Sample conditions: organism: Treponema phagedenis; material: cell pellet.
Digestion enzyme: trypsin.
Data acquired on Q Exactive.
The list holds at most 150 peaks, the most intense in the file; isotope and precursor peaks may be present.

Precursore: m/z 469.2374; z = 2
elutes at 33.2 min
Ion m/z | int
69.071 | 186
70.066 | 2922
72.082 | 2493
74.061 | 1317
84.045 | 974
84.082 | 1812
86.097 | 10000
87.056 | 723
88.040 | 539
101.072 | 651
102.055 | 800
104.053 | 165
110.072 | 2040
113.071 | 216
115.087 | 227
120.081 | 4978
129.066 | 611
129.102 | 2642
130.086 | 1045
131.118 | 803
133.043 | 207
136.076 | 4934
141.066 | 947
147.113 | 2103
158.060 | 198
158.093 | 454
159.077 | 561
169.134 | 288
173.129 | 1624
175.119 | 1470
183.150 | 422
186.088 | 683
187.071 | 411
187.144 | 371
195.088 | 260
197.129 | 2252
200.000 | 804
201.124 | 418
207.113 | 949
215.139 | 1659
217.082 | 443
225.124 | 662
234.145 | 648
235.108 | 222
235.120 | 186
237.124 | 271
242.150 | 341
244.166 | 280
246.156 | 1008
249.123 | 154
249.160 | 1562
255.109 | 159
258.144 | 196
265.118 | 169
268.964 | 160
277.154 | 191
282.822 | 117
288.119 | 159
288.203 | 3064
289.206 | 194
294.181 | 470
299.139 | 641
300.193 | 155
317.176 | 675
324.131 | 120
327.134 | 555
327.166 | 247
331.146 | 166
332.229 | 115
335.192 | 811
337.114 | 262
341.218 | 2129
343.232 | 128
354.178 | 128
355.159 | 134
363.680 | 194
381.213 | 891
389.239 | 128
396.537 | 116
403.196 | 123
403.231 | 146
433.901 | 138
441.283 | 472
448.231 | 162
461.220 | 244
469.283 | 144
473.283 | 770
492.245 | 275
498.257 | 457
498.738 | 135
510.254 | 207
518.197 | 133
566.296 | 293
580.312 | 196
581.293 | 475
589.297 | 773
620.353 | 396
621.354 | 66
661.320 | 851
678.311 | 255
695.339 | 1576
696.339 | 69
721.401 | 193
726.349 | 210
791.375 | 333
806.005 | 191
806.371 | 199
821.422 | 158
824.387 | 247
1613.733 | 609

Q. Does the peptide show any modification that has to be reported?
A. The answer is no.

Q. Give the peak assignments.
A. {"147.113": "y1", "234.145": "y2", "335.192": "y3", "498.257": "y4", "661.320": "y5", "824.387": "y6", "277.154": "b2", "129.102": "y1-H2O", "130.086": "y1-NH3", "806.371": "y6-H2O", "249.160": "a2", "74.061": "immonium T", "84.082": "immonium K-NH3", "86.097": "immonium L/I", "136.076": "immonium Y"}

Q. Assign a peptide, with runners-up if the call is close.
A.
1. LYYYTSK | very high

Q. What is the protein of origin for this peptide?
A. ABC transporter ATP-binding protein (FUT82_05580, A0AAE6ISN8, Treponema phagedenis), residues 17 to 23.

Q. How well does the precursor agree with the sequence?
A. The theoretical value, m/z 469.2369, yields a relative error of +1.0 ppm.

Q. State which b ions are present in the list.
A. b2.